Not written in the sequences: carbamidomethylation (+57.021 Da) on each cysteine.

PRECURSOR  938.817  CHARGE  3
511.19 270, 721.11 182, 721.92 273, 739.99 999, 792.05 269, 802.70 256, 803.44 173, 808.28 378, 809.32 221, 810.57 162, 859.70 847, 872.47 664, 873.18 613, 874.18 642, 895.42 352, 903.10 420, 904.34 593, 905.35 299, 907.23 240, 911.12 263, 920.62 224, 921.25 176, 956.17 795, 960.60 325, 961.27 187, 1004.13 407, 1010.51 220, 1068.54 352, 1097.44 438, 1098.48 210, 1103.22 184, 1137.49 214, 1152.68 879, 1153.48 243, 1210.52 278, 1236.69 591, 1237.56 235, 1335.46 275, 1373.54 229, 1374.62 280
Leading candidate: GPARPSLPGAPPDEVYLSDSPAEPAPVK
Reliability: probable
Calculated monoisotopic mass: 2813.4236 Da
Cleavages seen: 11 of 27
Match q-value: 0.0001
Precursor neutral mass: 2813.429 Da
Order not shown by the fragments: G1-L7, P8-A10, P12-V15, P21-E23, P24-A25, P26-K28
Identified fragments:
511.19 270 = y5, 721.11 182 = b15^2, 721.92 273 = unassigned, 739.99 999 = unassigned, 792.05 269 = unassigned, 802.70 256 = b16^2, 803.44 173 = unassigned, 808.28 378 = y8, 809.32 221 = y8 M+1, 810.57 162 = unassigned, 859.70 847 = b17^2, 872.47 664 = unassigned, 873.18 613 = unassigned, 874.18 642 = unassigned, 895.42 352 = y9, 903.10 420 = b18^2, 904.34 593 = b10, 905.35 299 = b10 M+1, 907.23 240 = y17^2, 911.12 263 = unassigned, 920.62 224 = unassigned, 921.25 176 = unassigned, 956.17 795 = y18^2, 960.60 325 = b19^2, 961.27 187 = unassigned, 1004.13 407 = b20^2, 1010.51 220 = y10, 1068.54 352 = y21^2, 1097.44 438 = y11, 1098.48 210 = unassigned, 1103.22 184 = unassigned, 1137.49 214 = unassigned, 1152.68 879 = b23^2, 1153.48 243 = unassigned, 1210.52 278 = y12, 1236.69 591 = b25^2, 1237.56 235 = unassigned, 1335.46 275 = unassigned, 1373.54 229 = y13, 1374.62 280 = unassigned

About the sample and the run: Protease: trypsin. The spectra were recorded with CID fragmentation. Fragment masses are of low resolution, good to about 0.5 m/z.